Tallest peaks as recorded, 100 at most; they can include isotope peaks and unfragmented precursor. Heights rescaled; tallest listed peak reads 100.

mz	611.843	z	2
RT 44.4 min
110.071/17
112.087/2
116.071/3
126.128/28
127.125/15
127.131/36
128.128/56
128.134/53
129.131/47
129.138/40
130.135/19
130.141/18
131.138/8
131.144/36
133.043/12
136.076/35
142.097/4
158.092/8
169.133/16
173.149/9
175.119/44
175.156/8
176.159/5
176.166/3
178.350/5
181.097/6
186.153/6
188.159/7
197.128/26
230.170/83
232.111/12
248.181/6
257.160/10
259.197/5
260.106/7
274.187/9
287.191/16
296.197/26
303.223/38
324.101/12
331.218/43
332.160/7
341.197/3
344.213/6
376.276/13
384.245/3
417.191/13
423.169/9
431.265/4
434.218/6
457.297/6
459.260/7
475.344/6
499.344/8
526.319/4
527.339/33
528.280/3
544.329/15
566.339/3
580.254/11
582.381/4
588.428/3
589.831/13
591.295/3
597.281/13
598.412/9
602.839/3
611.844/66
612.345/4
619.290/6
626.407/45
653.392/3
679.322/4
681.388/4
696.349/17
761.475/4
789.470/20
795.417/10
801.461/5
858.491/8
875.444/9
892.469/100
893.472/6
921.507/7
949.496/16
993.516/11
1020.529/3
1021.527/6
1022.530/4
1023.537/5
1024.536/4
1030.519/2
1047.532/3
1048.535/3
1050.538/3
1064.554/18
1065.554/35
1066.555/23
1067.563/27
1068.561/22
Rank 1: (+229.16)-TPVVYC(+57.02)VR
P(correct): 99%
Formula: C52[13C]4H92N13[15N]O14S; Matched intensity: 75%; Cleavages seen: 7 of 7; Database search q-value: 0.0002; Measured neutral mass: 1221.671 Da; Residues whose order the peaks leave open: none
Peaks accounted for: y1 175.119, y2 274.187, y3 434.218, y4 597.281, y5 696.349, y6 795.417, y7 892.469, b1 331.218, b3 527.339, b4 626.407, b5 789.470, b6 949.496, y1-17 158.092, y2-17 257.160, y3-17 417.191, y4-17 580.254, y5-17 679.322, y7-17 875.444, a1 303.223, a3 499.344, a4 598.412, a5 761.475, a6 921.507, parent-18^2 602.839, parent^2 611.844, internal-PV-28 169.133, internal-PV 197.128, internal-C(+57.02)V-28 232.111, internal-C(+57.02)V 260.106, internal-PVV 296.197, internal-YC(+57.02) 324.101, internal-VYC(+57.02) 423.169, internal-PVVY 459.260, internal-PVVYC(+57.02) 619.290, imm(R-17) 112.087, imm(C(cam)) 133.043, imm(Y) 136.076, tag ion 230.170, tag reporter 126.128, tag reporter 127.125, tag reporter 127.131, tag reporter 128.128, tag reporter 128.134, tag reporter 129.131, tag reporter 129.138, tag reporter 130.135, tag reporter 130.141, tag reporter 131.138, tag reporter 131.144, parent^2 isotope 612.345, y7 isotope 893.472

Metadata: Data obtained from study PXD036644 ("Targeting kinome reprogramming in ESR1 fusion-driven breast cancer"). The study covers Homo sapiens and Mus musculus. Sample details: material: patient-derived xenograft tumor; clinical group: ER-positive breast cancer; fraction: 04. The peptides result from digestion with trypsin. The instrument was LTQ Orbitrap, and the fragmentation method was HCD.